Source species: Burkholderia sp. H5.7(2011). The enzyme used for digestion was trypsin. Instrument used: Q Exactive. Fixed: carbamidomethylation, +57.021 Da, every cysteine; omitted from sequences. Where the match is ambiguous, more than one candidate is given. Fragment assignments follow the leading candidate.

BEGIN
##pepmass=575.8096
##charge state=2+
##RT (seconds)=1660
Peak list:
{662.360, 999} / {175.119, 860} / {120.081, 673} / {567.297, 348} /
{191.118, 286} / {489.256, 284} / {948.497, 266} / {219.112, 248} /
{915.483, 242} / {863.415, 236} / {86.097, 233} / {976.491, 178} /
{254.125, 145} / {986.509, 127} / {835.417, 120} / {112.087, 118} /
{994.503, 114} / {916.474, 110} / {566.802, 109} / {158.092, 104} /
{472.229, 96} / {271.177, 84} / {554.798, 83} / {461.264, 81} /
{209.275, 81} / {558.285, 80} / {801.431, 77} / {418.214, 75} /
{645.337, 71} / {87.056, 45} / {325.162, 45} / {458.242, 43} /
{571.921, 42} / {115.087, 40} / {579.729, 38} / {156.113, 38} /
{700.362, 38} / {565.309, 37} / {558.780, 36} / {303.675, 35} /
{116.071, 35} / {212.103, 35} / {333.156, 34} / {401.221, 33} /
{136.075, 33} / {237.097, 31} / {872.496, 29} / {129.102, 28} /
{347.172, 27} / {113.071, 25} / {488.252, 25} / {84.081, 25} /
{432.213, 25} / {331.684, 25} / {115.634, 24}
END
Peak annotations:
mz,ion
86.097,imm L/I
87.056,imm N
112.087,imm R-NH3
120.081,imm F
136.075,imm Y
158.092,y1-NH3
175.119,y1
191.118,a2
212.103,internal PGG
219.112,b2
271.177,y2-NH3
331.684,y6++
333.156,b3
401.221,y7-NH3++
432.213,b8++
458.242,y8-NH3++
461.264,a4
472.229,b4-NH3
488.252,internal PGGYL
489.256,b4
565.309,y5
566.802,precursor-H2O++
567.297,precursor-NH3++
645.337,y6-NH3
662.360,y6
801.431,y7-NH3
835.417,a8
863.415,b8
915.483,y8-NH3
976.491,b9
986.509,y9-NH3
Ranked matches:
* FANRPGGYLR 0.99
Elemental formula: C52H79N17O13; Share of listed intensity explained: 80%; Bond coverage: 6 of 9; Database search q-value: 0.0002; Neutral mass: 1149.605 Da; Stretches of unproven order: F1-A2, G6-Y8